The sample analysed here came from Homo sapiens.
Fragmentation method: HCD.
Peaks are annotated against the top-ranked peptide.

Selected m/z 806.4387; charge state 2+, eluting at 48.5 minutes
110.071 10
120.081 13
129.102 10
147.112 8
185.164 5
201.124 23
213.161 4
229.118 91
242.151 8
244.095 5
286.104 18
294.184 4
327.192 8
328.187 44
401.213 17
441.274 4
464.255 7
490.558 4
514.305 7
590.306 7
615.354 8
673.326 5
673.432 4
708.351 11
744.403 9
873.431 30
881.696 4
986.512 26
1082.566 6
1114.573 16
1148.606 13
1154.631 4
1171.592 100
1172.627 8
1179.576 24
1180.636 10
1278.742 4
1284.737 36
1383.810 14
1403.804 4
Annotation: 185.164 (int VI-CO), 201.124 (a2+), 213.161 (int VI), 229.118 (b2+), 242.151 (int QL), 328.187 (b3+), 401.213 (y3+), 441.274 (b4+), 514.305 (y4+), 615.354 (y5+), 744.403 (y6+), 873.431 (y7+), 986.512 (y8+), 1114.573 (y9+), 1171.592 (y10+)
Likeliest peptide: VEVIGQLEETLPER
Confidence: high
Calculated mass: 1610.8516 Da; Explained intensity: 62%; Backbone bonds with an ion: 10 of 13; Protein's organism: Homo sapiens; Neutral mass: 1610.863 Da; Stretches of unproven order: V1-E2, P12-R14